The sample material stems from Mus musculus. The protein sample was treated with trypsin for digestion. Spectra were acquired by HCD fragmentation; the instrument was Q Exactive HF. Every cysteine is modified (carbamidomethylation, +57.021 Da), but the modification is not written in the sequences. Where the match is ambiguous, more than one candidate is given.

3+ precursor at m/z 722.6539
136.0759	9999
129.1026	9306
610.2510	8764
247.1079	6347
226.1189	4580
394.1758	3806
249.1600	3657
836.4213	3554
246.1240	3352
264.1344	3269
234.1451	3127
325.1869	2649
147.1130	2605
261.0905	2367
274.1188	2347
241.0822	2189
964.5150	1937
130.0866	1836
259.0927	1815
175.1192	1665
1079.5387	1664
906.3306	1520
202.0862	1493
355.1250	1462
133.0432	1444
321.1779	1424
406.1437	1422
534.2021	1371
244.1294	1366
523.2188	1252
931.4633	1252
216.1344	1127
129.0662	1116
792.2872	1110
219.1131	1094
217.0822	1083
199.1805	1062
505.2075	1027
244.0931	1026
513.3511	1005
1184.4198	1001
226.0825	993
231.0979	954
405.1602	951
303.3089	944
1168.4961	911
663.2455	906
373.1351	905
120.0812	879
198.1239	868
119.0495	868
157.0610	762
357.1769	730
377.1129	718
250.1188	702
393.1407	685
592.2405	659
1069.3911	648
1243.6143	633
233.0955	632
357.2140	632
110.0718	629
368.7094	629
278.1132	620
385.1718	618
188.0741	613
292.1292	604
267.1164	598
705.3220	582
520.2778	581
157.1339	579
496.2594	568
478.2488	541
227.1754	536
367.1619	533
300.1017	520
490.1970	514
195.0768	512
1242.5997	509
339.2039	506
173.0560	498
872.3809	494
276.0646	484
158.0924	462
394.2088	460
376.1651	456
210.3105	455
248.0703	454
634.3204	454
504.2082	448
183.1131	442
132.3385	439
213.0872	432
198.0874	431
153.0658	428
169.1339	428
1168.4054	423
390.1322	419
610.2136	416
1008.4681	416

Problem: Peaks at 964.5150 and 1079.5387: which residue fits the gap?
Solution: Gap 115.0237: aspartate (D), residue mass 115.0269.

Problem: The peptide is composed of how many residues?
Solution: Number of residues: 17.

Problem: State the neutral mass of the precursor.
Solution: The calculation (m/z − 1.00728) × 3 returns 2164.940 Da.

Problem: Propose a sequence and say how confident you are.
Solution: QYMEEENYDKIISECSK
Match probability: 0.99

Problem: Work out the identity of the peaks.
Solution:
mz,ion
136.0759,imm Y
129.1026,y1-H2O
610.2510,y5
394.1758,y3
836.4213,y7
264.1344,a2
234.1451,y2
147.1130,y1
261.0905,internal ME
274.1188,b2-H2O
241.0822,internal EE-H2O
964.5150,y8
130.0866,y1-NH3
259.0927,internal EE
1079.5387,y9
906.3306,b7-H2O
355.1250,internal EEN-H2O
133.0432,imm C(cam)
406.1437,b3-NH3
534.2021,b4-H2O
244.1294,internal DK
523.2188,y4
216.1344,y2-H2O
792.2872,b6-H2O
217.0822,internal SE
199.1805,internal II-CO
505.2075,y4-H2O
244.0931,internal EN
1184.4198,b9-H2O
226.0825,internal EN-H2O
231.0979,internal EE-CO
405.1602,b3-H2O
663.2455,b5-H2O
373.1351,internal EEN
377.1129,internal SEC
250.1188,internal NY-CO
393.1407,internal NYD
592.2405,y5-H2O
1069.3911,b8-H2O
233.0955,internal ME-CO
357.2140,internal DKI
278.1132,internal NY
292.1292,b2
705.3220,y6-H2O
520.2778,internal YDKI
227.1754,internal II
490.1970,internal ISEC
1242.5997,y10
376.1651,y3-H2O
248.0703,internal CS
390.1322,internal MEE

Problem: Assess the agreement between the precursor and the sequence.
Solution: Calculated m/z 722.6504 implies an error of +4.9 ppm.

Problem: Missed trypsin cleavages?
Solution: 1 found, after K10.